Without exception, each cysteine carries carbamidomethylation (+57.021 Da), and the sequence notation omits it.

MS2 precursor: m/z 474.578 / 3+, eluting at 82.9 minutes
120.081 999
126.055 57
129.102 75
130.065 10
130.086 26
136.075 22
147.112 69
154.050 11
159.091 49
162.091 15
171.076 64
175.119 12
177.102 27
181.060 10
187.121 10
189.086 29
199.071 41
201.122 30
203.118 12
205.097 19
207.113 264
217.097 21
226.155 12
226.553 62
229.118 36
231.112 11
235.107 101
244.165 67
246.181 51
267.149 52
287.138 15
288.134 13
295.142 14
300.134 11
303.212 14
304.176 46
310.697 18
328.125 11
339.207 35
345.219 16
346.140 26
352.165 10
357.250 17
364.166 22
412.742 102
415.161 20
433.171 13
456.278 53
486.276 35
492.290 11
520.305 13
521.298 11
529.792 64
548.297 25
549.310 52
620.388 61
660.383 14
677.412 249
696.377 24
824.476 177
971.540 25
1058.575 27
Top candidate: ESFSFFGFGIRK - 99%
Modified residues: none
Monoisotopic mass: 1420.7139 Da
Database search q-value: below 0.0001
Taxon: Fervidobacterium pennivorans
Precursor neutral mass: 1420.712 Da
Identified fragments:
120.08,imm F
129.10,y1-H2O
130.09,y1-NH3
147.11,y1
177.10,int. FG-CO
189.09,a2
199.07,b2-H2O
205.10,int. FG
207.11,int. SF-CO
217.10,int. SF-H2O
235.11,int. SF
267.15,int. FF-CO
295.14,int. FF
303.21,y2
310.70,y5++
339.21,y6++
346.14,b3-H2O
352.17,int. FFG
412.74,y7++
433.17,b4-H2O
486.28,y8++
529.79,y9++
620.39,y5
660.38,y6-NH3
677.41,y6
824.48,y7
971.54,y8
1058.58,y9

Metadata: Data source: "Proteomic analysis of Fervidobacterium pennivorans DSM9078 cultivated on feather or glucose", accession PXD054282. Organism(s): Fervidobacterium pennivorans DSM 9078. Conditions of this sample: strain: DSM 9078; genome: CP003260. Digestion of the proteins employed trypsin. Measurements were performed with Orbitrap Exploris 480 as the instrument.